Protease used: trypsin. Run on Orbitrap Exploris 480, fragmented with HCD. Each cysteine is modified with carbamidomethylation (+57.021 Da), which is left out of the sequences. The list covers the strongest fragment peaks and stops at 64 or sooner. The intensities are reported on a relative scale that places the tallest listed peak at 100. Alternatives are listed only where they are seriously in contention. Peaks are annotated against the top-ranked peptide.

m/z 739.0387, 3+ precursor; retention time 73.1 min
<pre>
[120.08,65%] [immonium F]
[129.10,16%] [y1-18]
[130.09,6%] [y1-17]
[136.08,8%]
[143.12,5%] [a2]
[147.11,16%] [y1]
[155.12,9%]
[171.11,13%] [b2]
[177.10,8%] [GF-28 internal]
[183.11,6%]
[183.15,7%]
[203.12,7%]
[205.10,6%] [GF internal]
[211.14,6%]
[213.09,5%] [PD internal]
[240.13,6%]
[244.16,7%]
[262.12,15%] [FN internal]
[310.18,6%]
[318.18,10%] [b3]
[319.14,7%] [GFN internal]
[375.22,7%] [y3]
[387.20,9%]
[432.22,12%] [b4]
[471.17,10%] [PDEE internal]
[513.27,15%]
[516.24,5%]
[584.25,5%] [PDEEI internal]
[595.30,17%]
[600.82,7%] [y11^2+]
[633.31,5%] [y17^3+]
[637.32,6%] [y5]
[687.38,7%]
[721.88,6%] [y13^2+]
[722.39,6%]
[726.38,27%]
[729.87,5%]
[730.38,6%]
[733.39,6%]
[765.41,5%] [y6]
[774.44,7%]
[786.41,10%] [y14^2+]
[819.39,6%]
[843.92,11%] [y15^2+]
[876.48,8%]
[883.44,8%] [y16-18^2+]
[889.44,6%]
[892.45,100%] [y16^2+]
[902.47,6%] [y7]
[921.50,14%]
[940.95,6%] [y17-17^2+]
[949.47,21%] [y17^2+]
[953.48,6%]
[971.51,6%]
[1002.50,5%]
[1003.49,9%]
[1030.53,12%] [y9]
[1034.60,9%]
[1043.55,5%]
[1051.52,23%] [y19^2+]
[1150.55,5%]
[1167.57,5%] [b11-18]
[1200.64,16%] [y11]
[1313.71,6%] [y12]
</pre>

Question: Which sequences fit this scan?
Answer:
1. IGFNPDEEIGLGAHKFDVEK (high, 99%)